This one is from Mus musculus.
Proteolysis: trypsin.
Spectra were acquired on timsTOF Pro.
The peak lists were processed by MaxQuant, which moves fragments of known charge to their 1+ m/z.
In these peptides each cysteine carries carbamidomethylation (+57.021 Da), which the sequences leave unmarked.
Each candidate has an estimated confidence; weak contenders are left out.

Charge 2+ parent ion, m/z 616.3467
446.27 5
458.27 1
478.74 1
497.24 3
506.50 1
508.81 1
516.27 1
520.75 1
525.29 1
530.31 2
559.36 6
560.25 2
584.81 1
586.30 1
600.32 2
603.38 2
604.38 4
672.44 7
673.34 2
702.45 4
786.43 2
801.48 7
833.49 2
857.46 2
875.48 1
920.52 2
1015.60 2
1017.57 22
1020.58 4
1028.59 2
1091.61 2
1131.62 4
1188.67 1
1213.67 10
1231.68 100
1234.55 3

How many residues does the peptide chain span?
A total of 10 residues.

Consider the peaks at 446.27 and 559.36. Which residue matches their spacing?
The match is leucine or isoleucine (L/I): gap 113.09, residue mass 113.08.

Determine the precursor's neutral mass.
In daltons, 1230.679, from (m/z − 1.00728) × 2.

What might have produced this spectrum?
TDK[hydroxyisobutyryl]ELIATVR (confidence 90%)

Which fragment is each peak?
m/z 446.27: y4
m/z 559.36: y5
m/z 672.44: y6
m/z 801.48: y7
m/z 1015.60: y8
m/z 560.25: b4
m/z 673.34: b5
m/z 786.43: b6
m/z 857.46: b7

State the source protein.
Flotillin-2 (Flot2, Q60634), residues 278 to 287.